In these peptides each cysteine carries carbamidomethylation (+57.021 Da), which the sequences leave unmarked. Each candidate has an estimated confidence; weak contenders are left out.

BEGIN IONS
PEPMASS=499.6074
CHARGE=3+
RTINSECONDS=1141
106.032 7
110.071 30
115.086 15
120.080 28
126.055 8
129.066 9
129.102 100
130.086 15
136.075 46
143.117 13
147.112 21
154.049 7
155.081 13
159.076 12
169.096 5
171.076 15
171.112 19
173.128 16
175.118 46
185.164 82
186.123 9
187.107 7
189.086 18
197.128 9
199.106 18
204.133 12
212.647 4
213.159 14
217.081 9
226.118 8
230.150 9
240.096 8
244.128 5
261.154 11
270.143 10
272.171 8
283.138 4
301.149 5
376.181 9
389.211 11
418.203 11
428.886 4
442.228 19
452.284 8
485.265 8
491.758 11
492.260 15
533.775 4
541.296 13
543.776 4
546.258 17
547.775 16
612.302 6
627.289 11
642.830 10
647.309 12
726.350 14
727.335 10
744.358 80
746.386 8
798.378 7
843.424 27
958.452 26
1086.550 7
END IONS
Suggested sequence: LVPTKDVPTQQDR, very high
PTMs: none | Chemical formula: C64H109N19O22 | Share of listed intensity explained: 38% | From protein: MPN domain-containing protein (PTTT1_LOCUS44252, A0A8J9TKL9) | Location: 123-135 | Residues whose order the peaks leave open: L1-V2, P3-T4, Q11-D12
Marked peaks:
175.12,y1
185.16,a2
213.16,b2
418.20,y3
428.89,y11³⁺
442.23,PTKD internal
541.30,PTKDV internal
543.78,y9²⁺
546.26,y4
642.83,y11²⁺
647.31,y5
726.35,y6-H2O
727.34,y6-NH3
744.36,y6
843.42,y7
958.45,y8
1086.55,y9

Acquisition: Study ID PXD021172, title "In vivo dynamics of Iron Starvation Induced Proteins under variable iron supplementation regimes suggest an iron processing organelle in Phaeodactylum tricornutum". Sample organism: Phaeodactylum tricornutum. Conditions of this sample: material: cells. Protease used: trypsin. Run on Q Exactive Plus.